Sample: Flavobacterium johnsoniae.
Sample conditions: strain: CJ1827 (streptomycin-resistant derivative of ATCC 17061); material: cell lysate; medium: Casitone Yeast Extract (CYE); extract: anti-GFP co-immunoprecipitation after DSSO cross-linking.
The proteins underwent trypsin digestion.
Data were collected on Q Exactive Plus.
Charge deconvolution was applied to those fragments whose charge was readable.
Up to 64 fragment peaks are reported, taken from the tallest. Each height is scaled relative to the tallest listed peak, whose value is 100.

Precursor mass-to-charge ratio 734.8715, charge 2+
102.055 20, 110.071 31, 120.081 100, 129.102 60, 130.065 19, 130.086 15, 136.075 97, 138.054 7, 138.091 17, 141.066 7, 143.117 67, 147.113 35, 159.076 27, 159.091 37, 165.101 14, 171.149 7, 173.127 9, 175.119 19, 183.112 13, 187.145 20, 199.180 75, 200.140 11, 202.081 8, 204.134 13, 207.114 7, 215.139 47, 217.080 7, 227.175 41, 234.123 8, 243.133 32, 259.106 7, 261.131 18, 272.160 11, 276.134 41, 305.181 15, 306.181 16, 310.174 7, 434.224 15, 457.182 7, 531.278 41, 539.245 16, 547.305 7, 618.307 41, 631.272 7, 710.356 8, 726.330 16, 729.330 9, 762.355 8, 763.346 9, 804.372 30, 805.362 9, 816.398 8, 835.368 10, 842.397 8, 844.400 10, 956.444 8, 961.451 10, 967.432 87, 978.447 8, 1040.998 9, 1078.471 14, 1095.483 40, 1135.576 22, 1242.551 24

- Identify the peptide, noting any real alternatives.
  LLFQYE[+57.0215]SPETGK 0.90

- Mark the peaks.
  Imm-E	102.055
Imm-F	120.081
y1-H2O	129.102
y1-NH3	130.086
Imm-Y	136.075
int. TG-H2O	141.066
y1	147.113
int. TG	159.076
a2	199.180
y2	204.134
b2	227.175
int. FQ	276.134
y3	305.181
y4	434.224
y5	531.278
y9-H2O++	539.245
y6	618.307
y7	804.372
y8	967.432
y9-NH3	1078.471
y9	1095.483
y10	1242.551

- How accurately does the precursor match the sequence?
  The theoretical m/z is 734.8696, which gives an error of +2.6 ppm.

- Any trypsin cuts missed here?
  No missed sites.

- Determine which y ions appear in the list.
  y1, y2, y3, y4, y5, y6, y7, y8, y9 and y10.

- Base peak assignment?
  At m/z 120.081 the ion is Imm-F, which denotes the immonium ion of phenylalanine.